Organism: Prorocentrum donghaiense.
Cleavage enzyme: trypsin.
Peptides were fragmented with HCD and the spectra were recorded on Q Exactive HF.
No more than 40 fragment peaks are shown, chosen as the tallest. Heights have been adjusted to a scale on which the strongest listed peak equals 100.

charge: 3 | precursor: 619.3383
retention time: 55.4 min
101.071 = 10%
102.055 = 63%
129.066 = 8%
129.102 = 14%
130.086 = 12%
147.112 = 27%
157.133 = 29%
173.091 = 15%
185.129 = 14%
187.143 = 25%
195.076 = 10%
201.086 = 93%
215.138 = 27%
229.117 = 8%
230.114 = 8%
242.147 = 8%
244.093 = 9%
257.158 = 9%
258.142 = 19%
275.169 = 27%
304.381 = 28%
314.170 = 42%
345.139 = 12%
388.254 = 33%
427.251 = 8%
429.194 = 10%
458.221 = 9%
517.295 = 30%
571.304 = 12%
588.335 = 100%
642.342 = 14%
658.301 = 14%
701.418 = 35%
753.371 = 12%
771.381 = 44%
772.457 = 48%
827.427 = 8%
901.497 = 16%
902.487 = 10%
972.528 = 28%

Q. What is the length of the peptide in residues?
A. Residue count: 17.

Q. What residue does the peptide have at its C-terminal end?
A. Lysine (K)

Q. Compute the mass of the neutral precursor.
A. By the relation M = (m/z − 1.00728) × 3, M is 1854.993 Da.

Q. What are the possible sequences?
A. ITQDLAELAEAIAELQK
Est. probability: 99%

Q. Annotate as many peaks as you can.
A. y1 at 147.112; y2 at 275.169; y3 at 388.254; y4 at 517.295; y5 at 588.335; y6 at 701.418; y7 at 772.457; y8 at 901.497; y9 at 972.528; b2 at 215.138; b4 at 458.221; b5 at 571.304; b6 at 642.342; b7 at 771.381; y1-H2O at 129.102; y1-NH3 at 130.086; y2-H2O at 257.158; y2-NH3 at 258.142; b7-H2O at 753.371; a2 at 187.143; internal LA-CO at 157.133; internal AE-CO at 173.091; internal LA at 185.129; internal AE at 201.086; internal DL at 229.117; internal TQ at 230.114; internal LQ at 242.147; internal QD at 244.093; internal LAE at 314.170; internal TQD at 345.139; internal LAEL at 427.251; internal DLAE at 429.194; Q immonium at 101.071; E immonium at 102.055

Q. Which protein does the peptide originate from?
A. Uncharacterized protein (PCOR1329_LOCUS36594, A0ABN9T9V7, Prorocentrum cordatum), residues 188 to 204.

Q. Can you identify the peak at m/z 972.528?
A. m/z 972.528 corresponds to y9, i.e. the last 9 residues (AEAIAELQK), charge 1+.

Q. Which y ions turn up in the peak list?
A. y1, y2, y3, y4, y5, y6, y7, y8 and y9.

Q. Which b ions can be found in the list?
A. b2, b4, b5, b6 and b7.